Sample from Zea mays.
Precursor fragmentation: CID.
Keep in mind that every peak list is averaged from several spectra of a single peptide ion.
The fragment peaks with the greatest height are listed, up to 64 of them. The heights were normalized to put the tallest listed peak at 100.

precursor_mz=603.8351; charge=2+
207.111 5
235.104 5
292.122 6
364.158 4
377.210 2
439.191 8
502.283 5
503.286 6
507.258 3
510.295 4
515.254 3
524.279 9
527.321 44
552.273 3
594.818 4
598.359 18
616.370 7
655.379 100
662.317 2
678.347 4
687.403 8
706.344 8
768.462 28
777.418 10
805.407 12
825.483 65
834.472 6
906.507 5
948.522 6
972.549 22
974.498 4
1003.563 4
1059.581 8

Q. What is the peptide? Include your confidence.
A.
#1 FSFGLGAPLAAR (99%)

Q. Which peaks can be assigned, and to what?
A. a2 207.111 | b2 235.104 | int SFG 292.122 | b3-H2O 364.158 | b4 439.191 | y5-NH3 510.295 | a5 524.279 | y5 527.321 | b5 552.273 | precursor-H2O^2+ 594.818 | y6 598.359 | y7 655.379 | b7-H2O 662.317 | y8 768.462 | y9 825.483 | y10 972.549 | y11 1059.581

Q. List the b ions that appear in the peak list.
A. b2, b4 and b5.